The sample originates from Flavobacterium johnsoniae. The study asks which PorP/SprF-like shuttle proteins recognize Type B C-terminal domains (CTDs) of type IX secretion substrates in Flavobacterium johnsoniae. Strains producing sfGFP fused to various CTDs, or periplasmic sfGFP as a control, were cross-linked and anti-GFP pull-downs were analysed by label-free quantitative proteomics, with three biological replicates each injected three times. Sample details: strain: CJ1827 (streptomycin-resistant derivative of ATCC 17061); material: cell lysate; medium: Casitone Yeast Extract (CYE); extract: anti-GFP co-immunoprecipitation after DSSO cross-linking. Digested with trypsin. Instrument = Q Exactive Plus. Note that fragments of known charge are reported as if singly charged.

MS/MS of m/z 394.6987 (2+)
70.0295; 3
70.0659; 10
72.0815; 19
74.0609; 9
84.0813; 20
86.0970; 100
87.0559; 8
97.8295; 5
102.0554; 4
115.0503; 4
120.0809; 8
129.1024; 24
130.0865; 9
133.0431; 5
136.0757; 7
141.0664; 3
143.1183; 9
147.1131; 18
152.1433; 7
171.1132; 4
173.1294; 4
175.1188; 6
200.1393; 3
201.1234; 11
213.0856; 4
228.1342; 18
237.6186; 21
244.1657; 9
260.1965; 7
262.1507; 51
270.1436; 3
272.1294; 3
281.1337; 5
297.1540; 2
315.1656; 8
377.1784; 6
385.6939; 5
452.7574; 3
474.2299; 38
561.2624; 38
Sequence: GGLSPDSR
Confidence: 99%
Runners-up: none close
Elemental formula: C31H53N11O13 | Calculated monoisotopic mass: 787.3824 Da | Backbone bonds with an ion: 6 of 7 | Protein match: Endonuclease/Exonuclease/phosphatase family protein (SAMN05444388_104172, A0A1M5MGS0) | Protein's organism: Flavobacterium johnsoniae | Stretches of unproven order: none
Assigned peaks: y1 +R (175.12), y2 +S (262.15), y3 +D (377.18), y4 +P (474.23), y4^2 (237.62), y5 +S (561.26), y5^2 (281.13), b2 +GG (115.05), b3 +L (228.13), b4 +S (315.17), y5-H2O^2 (272.13), b4-H2O (297.15), a2 (87.06), a3 (200.14), prec-H2O^2 (385.69), int GL-CO (143.12), int GL (171.11), int LS-CO (173.13), int LS (201.12), int PD (213.09), immonium P (70.07), immonium L/I (86.10)